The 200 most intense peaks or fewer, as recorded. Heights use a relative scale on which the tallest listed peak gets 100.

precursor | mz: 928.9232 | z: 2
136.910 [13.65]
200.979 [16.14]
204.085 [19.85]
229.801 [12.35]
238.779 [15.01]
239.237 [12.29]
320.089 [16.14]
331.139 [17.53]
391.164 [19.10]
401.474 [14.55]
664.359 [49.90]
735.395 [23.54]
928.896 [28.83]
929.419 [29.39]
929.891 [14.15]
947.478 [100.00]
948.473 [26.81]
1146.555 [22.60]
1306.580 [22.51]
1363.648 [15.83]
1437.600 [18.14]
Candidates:
#1 SWGYGC[Carbamidomethyl]AQPDAPGVYTK: 0.90
Modified residues: carbamidomethylation on C6
Mass error: +6.4 ppm
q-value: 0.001
Protein match: Anionic trypsin-2 (Prss2, P07146)
Cleavage: one end was not made by the enzyme
Labelled peaks: 664.359 is y6; 735.395 is y7; 947.478 is y9; 1146.555 is y11; 1306.580 is y12; 1363.648 is y13; 331.139 is b3

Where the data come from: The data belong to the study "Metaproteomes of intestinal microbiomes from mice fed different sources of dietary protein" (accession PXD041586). Sample conditions: strain: C57BL/6J; material: feces; treatment: 20% casein protein diet. The sample was digested using trypsin. Instrument: Q Exactive HF, HCD.